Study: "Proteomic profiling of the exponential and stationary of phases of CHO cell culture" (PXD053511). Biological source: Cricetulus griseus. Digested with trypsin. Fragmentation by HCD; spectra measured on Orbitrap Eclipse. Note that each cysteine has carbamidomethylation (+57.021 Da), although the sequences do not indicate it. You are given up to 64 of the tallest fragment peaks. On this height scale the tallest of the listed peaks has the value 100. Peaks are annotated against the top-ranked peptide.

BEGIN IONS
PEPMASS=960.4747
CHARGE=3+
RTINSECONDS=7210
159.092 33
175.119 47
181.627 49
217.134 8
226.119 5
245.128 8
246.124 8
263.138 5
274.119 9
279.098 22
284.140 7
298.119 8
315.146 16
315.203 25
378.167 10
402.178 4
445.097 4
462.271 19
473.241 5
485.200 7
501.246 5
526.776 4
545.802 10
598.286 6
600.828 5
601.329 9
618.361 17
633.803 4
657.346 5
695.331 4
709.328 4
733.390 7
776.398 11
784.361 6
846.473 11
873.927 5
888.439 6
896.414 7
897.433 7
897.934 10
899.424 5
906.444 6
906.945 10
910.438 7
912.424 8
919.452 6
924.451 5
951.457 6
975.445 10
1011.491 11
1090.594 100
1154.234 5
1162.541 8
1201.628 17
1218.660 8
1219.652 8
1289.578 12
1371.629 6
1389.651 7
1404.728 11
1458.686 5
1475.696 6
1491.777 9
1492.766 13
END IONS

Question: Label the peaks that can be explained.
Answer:
315.203	y3
462.271	y4
618.361	y6
733.390	y7
846.473	y8
1090.594	y10
545.802	y10 2+
1218.660	y11
1404.728	y12
1491.777	y13
279.098	b2
378.167	b3
975.445	b9
1289.578	b11
1475.696	b13
601.329	y6-NH3
1201.628	y11-NH3
600.828	y11-H2O 2+
1371.629	b12-NH3
217.134	internal PF-CO
226.119	internal QP
245.128	internal PF
246.124	internal SW-CO
274.119	internal SW
315.146	internal WQ
402.178	internal SWQ
473.241	internal PFLD
485.200	internal PSNGE
501.246	internal WQVS
598.286	internal PSNGEL
159.092	immonium W

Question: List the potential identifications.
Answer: YDVPSNGELWQVSWQPFLDGVFPAK, probability 99%